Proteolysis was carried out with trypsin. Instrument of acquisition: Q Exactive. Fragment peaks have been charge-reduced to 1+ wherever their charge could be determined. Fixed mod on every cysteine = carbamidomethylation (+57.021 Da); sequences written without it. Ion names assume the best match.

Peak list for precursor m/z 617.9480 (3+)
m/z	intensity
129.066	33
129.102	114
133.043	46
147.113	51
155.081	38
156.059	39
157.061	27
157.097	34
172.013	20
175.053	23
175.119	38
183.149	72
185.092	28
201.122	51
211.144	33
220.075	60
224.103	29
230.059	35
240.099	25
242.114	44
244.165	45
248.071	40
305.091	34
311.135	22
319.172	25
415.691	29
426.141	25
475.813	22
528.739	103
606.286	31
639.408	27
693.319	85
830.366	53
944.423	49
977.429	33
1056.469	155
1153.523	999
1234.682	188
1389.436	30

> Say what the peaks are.
175.12,y1
319.17,y3
606.29,y6
693.32,y7
415.69,y8²⁺
1056.47,y10
528.74,y10²⁺
1153.52,y11
248.07,b2
305.09,b3
230.06,b2-H2O
133.04,a1
220.08,a2
155.08,GP internal
157.10,PS-CO internal
183.15,PL-CO internal
185.09,PS internal
211.14,PL internal
224.10,SGP-H2O internal
242.11,SGP internal

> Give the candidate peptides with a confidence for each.
1. CSGPSPLPPEHSGTEGSR	very strong